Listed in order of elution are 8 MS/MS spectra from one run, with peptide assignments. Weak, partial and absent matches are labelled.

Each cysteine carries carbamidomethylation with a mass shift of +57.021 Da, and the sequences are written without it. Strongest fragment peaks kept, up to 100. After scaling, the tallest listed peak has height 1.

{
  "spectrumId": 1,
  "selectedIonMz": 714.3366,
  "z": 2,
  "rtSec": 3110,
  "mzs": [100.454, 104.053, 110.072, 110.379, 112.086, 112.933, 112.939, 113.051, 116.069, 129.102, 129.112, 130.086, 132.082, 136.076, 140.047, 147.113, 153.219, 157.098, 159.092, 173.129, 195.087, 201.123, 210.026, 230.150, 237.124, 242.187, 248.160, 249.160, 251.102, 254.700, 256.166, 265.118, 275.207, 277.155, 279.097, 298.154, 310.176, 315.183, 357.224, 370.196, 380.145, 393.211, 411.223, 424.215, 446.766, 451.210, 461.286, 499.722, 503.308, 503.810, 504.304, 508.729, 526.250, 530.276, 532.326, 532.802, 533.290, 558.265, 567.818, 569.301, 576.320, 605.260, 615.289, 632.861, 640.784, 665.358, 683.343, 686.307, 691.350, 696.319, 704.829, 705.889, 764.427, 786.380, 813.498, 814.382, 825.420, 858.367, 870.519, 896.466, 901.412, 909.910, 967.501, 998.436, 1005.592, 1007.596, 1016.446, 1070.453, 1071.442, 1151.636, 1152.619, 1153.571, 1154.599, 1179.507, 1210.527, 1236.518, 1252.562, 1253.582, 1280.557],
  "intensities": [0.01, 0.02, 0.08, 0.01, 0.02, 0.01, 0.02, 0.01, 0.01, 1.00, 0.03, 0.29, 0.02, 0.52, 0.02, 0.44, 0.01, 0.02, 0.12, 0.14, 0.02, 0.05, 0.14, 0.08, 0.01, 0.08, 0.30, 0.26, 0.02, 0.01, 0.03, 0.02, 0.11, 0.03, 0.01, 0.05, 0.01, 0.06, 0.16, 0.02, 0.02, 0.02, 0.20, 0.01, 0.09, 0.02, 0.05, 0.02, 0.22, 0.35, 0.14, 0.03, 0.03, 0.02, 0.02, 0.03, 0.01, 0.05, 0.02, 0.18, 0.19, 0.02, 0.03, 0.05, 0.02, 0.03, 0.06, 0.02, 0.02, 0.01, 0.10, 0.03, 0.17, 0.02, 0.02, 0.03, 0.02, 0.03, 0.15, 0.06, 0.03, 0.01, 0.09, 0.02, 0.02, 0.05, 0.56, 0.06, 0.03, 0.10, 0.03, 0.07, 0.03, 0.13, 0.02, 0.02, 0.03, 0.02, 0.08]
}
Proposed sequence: SIRPDNMSDYTK at M+1 - near certain, 99%
Modified residues: none
Backbone bonds with an ion: 9 of 11
Interpreted peaks: 104.053: imm. M, 112.086: imm. R-NH3, 129.102: y(1)-H2O, 129.112: imm. R, 130.086: y(1)-NH3, 136.076: imm. Y, 147.113: y(1), 173.129: a(2), 201.123: b(2), 230.150: y(2)-H2O, 237.124: int. YT-CO, 248.160: y(2), 251.102: int. DY-CO, 265.118: int. YT, 279.097: int. DY, 357.224: b(3), 380.145: int. DYT, 393.211: y(3)-H2O, 411.223: y(3), 451.210: b(8)++, 499.722: b(9)-H2O++, 508.729: b(9)++, 526.250: y(4), 569.301: b(5), 605.260: y(10)-NH3++, 640.784: b(11)++, 683.343: b(6), 704.829: parent-H2O++, 814.382: b(7), 858.367: y(7), 901.412: b(8), 998.436: b(9)-H2O, 1016.446: b(9), 1070.453: y(9), 1179.507: b(10), 1252.562: a(11), 1280.557: b(11)

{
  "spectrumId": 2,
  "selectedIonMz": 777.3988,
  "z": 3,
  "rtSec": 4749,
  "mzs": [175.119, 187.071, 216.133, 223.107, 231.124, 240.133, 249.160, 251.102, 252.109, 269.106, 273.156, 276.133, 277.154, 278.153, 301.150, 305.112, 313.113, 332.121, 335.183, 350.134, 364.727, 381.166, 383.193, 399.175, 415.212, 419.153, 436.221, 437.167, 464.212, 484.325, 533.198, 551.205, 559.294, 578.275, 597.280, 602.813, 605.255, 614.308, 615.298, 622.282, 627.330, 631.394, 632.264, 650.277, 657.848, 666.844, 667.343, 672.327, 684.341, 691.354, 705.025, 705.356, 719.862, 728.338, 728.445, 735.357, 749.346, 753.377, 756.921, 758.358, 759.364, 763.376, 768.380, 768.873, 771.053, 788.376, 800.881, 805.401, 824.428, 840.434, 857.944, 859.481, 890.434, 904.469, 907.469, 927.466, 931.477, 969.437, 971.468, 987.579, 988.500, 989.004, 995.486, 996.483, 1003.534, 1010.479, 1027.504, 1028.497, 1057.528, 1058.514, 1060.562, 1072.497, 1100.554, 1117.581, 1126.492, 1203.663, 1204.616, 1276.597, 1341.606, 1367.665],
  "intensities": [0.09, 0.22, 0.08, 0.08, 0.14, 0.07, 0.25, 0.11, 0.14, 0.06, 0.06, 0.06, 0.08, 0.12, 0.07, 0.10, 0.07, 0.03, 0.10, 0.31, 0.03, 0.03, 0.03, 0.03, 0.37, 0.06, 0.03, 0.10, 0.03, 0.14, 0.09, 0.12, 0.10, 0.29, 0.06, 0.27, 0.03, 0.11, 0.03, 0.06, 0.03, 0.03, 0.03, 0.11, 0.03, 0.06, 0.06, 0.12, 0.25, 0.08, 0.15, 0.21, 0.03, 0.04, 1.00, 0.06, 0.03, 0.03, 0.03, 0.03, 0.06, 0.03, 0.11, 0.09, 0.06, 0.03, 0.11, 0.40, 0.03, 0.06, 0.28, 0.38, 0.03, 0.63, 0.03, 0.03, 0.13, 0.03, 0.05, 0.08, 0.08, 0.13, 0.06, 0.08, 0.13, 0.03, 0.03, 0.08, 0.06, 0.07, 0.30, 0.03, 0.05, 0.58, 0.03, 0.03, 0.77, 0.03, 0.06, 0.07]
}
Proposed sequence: SKHNFPIGDESEKMPFPVIR at M+2 - near certain, 99%
Modified residues: none
Backbone bonds with an ion: 14 of 19
Interpreted peaks: 175.119: y(1), 216.133: b(2), 335.183: b(3)-H2O, 364.727: y(6)++, 383.193: int. PIGD, 399.175: int. HNF, 484.325: y(4), 597.280: b(5)-NH3, 614.308: b(5), 631.394: y(5), 657.848: y(11)-H2O++, 666.844: y(11)++, 667.343: y(11)++ isotope, 705.025: y(18)+++, 705.356: y(18)+++ isotope, 728.445: y(6), 735.357: b(13)++, 771.053: parent-NH3+++, 800.881: b(14)++, 824.428: b(7), 857.944: y(15)++, 859.481: y(7), 931.477: y(16)++, 971.468: b(17)++, 987.579: y(8), 988.500: y(17)++, 989.004: y(17)++ isotope, 996.483: b(9), 1203.663: y(10), 1341.606: b(12)

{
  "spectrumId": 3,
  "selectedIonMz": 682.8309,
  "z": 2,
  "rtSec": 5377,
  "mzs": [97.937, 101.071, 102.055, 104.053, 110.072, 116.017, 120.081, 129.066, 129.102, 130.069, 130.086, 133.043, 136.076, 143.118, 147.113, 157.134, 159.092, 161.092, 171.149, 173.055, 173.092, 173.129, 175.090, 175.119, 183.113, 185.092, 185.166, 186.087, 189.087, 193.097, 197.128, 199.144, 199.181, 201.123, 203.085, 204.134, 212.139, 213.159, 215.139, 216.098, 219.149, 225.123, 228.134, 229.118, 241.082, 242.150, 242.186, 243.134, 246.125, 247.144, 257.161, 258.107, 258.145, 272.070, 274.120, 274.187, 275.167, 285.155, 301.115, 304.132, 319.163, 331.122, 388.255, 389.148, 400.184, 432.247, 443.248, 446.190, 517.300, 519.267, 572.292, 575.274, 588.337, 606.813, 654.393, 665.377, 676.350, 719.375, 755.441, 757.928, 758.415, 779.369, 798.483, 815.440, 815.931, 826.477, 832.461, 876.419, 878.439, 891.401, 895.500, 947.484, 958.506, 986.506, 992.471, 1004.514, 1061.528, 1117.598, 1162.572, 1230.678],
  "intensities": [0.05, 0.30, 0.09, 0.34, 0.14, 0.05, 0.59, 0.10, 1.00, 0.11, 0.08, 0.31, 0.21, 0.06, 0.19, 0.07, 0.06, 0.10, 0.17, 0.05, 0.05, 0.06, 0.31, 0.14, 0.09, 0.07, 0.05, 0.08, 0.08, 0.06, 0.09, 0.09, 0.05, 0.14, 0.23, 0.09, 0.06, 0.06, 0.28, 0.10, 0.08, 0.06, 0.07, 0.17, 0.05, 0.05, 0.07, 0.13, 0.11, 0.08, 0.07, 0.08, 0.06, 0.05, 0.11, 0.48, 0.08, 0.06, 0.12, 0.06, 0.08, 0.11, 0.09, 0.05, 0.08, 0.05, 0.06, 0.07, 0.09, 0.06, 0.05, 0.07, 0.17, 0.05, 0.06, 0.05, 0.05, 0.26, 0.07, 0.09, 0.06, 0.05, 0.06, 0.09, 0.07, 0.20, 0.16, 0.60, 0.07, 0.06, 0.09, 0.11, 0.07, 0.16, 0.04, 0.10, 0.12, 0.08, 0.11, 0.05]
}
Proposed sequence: MATNDLMAELQK - near certain, 99%
Modified residues: none
Mass error: -0.2 ppm
Backbone bonds with an ion: 10 of 11
Interpreted peaks: 101.071: imm. Q, 102.055: imm. E, 104.053: imm. M, 129.102: y(1)-H2O, 130.086: y(1)-NH3, 147.113: y(1), 175.090: a(2), 203.085: b(2), 257.161: y(2)-H2O, 258.145: y(2)-NH3, 275.167: y(2), 304.132: b(3), 331.122: int. TND, 388.255: y(3), 517.300: y(4), 588.337: y(5), 719.375: y(6), 815.440: y(7)-NH3, 832.461: y(7), 947.484: y(8), 1061.528: y(9), 1162.572: y(10)

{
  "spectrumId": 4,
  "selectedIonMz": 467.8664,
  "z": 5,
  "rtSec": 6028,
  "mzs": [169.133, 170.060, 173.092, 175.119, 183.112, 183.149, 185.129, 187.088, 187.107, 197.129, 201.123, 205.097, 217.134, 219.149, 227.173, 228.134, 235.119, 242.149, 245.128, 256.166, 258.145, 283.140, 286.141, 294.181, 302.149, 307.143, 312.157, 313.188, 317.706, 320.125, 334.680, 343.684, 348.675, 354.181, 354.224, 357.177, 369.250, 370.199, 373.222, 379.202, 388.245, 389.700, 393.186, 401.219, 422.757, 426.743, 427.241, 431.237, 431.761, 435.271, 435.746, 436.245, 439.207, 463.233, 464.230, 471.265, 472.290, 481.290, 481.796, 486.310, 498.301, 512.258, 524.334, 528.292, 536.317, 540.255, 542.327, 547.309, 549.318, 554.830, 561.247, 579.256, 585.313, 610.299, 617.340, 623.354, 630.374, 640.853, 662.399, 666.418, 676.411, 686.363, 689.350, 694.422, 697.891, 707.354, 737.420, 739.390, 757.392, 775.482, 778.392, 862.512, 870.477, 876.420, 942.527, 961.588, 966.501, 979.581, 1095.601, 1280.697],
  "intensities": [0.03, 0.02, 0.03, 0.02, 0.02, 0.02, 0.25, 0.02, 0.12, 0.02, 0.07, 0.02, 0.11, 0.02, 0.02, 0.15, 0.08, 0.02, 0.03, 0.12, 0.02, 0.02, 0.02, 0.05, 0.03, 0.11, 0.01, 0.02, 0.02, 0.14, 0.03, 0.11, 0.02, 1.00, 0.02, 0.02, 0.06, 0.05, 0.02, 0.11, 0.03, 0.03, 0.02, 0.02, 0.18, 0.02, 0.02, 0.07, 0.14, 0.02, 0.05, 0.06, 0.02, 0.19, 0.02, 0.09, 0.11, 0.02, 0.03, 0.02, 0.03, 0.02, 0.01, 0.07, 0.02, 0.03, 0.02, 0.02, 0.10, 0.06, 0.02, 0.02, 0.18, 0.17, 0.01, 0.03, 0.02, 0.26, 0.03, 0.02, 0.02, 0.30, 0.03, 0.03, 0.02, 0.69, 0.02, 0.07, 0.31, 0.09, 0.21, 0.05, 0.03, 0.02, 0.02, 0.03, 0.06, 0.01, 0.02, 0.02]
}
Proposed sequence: SVKPHILSVFGDIALATGPHFK at M+1 - near certain, 99%
Modified residues: none
Backbone bonds with an ion: 16 of 21
Interpreted peaks: 187.107: b(2), 256.166: int. ALA, 286.141: int. GDI, 294.181: y(2), 320.125: int. FGD, 334.680: y(6)-H2O++, 343.684: y(6)++, 357.177: int. GDIA, 369.250: int. IALA, 370.199: y(7)-H2O++, 379.202: y(7)++, 388.245: b(7)++, 393.186: int. TGPH, 422.757: b(8)-H2O++, 426.743: y(8)-H2O++, 427.241: y(8)-H2O++ isotope, 431.237: y(3), 431.761: b(8)++, 435.746: y(8)++, 436.245: y(8)++ isotope, 439.207: int. GPHF, 471.265: y(9)++, 472.290: b(9)-H2O++, 481.290: b(9)++, 528.292: y(4), 549.318: b(5), 554.830: b(10)++, 585.313: y(5), 640.853: b(12)++, 662.399: b(6), 686.363: y(6), 739.390: y(7)-H2O, 757.392: y(7), 775.482: b(7), 862.512: b(8), 870.477: y(8), 961.588: b(9), 1280.697: b(12)

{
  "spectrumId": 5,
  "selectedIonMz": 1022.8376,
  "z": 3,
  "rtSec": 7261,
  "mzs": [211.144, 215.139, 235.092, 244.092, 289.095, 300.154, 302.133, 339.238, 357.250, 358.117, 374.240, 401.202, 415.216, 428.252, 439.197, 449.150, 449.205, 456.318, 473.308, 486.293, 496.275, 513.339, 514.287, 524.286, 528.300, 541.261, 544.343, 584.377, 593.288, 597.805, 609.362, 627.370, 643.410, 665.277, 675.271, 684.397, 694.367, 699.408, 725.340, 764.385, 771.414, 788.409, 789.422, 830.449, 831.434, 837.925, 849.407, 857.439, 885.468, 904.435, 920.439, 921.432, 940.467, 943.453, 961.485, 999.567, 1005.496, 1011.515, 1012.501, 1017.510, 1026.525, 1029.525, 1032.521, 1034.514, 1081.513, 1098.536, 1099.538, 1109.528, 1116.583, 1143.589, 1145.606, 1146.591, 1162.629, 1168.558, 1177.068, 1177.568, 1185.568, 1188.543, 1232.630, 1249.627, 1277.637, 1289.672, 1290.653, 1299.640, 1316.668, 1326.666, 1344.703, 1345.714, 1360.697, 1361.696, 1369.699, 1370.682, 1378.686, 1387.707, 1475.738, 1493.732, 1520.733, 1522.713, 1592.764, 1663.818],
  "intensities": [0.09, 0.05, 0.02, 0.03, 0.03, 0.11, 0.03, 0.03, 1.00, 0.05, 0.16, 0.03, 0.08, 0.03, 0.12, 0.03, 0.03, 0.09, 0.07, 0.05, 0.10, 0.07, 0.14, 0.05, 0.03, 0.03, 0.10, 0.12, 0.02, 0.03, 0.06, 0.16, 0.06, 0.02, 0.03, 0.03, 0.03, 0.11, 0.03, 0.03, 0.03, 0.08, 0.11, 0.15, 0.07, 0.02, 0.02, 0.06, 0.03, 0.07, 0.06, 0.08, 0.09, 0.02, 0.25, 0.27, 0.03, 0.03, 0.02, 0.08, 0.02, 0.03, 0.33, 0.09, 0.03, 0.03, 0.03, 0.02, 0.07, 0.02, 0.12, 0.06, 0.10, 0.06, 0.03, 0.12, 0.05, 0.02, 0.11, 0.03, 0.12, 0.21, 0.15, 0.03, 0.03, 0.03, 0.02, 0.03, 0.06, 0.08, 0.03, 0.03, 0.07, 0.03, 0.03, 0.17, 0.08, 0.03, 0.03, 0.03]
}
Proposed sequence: LTAEVLGSNGSSSLASACAGSLAMMDAGVPIK at M+1 - near certain, 99%
Modified residues: only the fixed ones
Backbone bonds with an ion: 21 of 31
Interpreted peaks: 211.144: int. PI, 215.139: b(2), 244.092: int. DAG, 289.095: int. CAG, 300.154: int. AEV, 302.133: int. TAE, 339.238: y(3)-H2O, 357.250: y(3), 401.202: int. TAEV, 415.216: b(4), 449.150: int. AMMD, 456.318: y(4), 486.293: a(5), 496.275: b(5)-H2O, 513.339: y(5), 514.287: b(5), 584.377: y(6), 609.362: b(6)-H2O, 627.370: b(6), 684.397: b(7), 699.408: y(7), 830.449: y(8), 885.468: b(9), 961.485: y(9), 1011.515: b(11)-H2O, 1012.501: b(11)-NH3, 1029.525: b(11), 1032.521: y(10), 1098.536: b(12)-H2O, 1099.538: b(12)-H2O isotope, 1145.606: y(11), 1185.568: b(13)-H2O, 1232.630: y(12), 1299.640: b(14)-NH3, 1316.668: b(14), 1360.697: y(14), 1361.696: y(14) isotope, 1369.699: b(15)-H2O, 1370.682: b(15)-NH3, 1387.707: b(15), 1520.733: y(15)

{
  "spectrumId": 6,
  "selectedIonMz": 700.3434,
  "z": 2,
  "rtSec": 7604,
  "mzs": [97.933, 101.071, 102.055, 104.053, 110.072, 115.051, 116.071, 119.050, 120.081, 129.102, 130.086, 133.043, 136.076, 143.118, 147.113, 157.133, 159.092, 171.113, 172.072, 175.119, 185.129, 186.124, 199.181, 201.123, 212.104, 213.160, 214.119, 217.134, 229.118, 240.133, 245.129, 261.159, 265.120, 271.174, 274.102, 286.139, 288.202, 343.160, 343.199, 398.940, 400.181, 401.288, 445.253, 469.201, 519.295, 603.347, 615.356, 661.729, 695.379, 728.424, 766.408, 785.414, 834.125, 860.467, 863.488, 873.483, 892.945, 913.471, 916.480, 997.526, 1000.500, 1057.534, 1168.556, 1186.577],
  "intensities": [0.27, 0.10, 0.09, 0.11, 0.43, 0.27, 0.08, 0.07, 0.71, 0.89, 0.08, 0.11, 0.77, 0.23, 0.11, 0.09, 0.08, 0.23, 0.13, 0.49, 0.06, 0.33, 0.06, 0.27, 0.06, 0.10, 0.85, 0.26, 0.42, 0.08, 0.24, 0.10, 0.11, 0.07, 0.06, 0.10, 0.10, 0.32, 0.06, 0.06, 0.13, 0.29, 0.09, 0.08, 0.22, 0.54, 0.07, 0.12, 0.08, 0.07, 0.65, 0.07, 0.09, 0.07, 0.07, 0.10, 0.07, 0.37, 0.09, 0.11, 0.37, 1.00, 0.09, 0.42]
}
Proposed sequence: [Carbamyl]-AVEGSFYSDILR - very likely, 85% or anything else - long shot, 15%
Modified residues: carbamylation on the N-terminus
Mass error: -4.1 ppm
Backbone bonds with an ion: 10 of 11
Interpreted peaks: 102.055: imm. E, 115.051: b(1), 120.081: imm. F, 136.076: imm. Y, 175.119: y(1), 186.124: a(2), 201.123: int. VE-CO, 214.119: b(2), 229.118: int. VE, 271.174: y(2)-NH3, 274.102: int. EGS, 286.139: int. VEG, 288.202: y(2), 343.160: b(3), 400.181: b(4), 401.288: y(3), 469.201: b(5)-H2O, 603.347: y(5), 766.408: y(6), 913.471: y(7), 1000.500: y(8), 1057.534: y(9), 1168.556: y(10)-H2O, 1186.577: y(10)

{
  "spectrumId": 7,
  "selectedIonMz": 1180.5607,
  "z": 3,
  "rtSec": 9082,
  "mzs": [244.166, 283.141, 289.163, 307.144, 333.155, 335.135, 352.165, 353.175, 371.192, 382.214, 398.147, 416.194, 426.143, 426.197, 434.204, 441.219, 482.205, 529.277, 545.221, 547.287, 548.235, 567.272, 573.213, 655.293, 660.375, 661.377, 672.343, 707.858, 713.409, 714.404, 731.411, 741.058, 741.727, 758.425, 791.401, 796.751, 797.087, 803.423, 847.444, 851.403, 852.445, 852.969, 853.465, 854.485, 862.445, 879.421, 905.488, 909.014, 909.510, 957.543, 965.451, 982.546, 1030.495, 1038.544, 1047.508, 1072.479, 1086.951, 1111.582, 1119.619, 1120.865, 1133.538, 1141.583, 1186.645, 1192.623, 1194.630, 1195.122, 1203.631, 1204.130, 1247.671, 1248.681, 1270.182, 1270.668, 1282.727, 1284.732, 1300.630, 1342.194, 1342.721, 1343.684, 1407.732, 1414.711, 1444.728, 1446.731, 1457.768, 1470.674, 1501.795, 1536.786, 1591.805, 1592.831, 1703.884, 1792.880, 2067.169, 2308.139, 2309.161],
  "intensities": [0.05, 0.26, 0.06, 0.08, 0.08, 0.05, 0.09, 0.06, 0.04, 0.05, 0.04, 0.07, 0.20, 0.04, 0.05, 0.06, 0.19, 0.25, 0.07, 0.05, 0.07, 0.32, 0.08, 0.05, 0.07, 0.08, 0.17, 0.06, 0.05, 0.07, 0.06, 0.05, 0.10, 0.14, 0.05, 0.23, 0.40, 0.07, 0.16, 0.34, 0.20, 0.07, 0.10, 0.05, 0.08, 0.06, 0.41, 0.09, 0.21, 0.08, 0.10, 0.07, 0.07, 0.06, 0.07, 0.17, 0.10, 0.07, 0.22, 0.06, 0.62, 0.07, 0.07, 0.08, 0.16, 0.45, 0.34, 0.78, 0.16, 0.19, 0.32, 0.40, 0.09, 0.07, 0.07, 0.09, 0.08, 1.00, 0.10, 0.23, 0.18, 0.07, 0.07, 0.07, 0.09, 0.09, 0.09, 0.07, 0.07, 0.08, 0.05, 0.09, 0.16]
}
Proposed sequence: NAFTIIAM[Oxidation]CDYPYATDFLAPLPANPVNYACK at M+2 - likely, 80% or NAFTIIAMCDYP[Oxidation]YATDFLAPLPANPVNYACK at M+2 - long shot, 5%
The fragments leave the site open.
Interpreted peaks, taking the likeliest candidate: 283.141: int. PAN, 307.144: y(2), 333.155: b(3), 416.194: b(4)-H2O, 434.204: b(4), 529.277: b(5)-H2O, 547.287: b(5), 548.235: int. PYATD, 567.272: y(10)++, 655.293: y(5), 660.375: b(6), 661.377: b(6) isotope, 672.343: y(12)++, 707.858: y(13)++, 713.409: b(7)-H2O, 731.411: b(7), 851.403: y(7), 965.451: y(8), 1133.538: y(10), 1343.684: y(12), 1414.711: y(13)

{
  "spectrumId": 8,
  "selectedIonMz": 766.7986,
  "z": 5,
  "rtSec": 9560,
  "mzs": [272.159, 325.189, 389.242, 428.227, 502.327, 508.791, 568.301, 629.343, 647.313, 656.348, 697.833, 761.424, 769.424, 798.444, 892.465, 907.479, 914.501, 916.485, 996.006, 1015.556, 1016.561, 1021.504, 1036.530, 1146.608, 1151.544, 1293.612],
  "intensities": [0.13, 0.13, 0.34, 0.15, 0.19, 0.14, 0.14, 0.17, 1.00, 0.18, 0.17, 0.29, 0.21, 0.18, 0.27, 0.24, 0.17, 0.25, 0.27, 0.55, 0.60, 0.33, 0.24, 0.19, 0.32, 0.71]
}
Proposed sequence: MKYPN[Deamidated]LVTAALAASAPILYFQGLTPCEGFNEIVTK at M+1 - long shot, 35% or MKYPNLVTAALAASAPILYFQGLTPCEGFNEIVTK at M+2 - long shot, 15% or MKYPNLVTAALAASAPILYFQ[Deamidated]GLTPCEGFNEIVTK at M+1 - long shot, 10% or anything else - toss-up, 40%
A deamidated peptide is hard to tell from a heavier isotope of the unmodified one.
Interpreted peaks, taking the likeliest candidate: 272.159: int. VTA, 647.313: y(11)++, 697.833: y(12)++, 907.479: y(8), 1036.530: y(9), 1293.612: y(11)

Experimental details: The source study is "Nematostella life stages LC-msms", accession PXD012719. The sample derives from Nematostella vectensis. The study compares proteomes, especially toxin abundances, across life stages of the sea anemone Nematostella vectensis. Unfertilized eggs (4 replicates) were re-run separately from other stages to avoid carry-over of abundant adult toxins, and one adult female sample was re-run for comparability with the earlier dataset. Cleavage enzyme: trypsin. Run on Q Exactive, fragmented with HCD.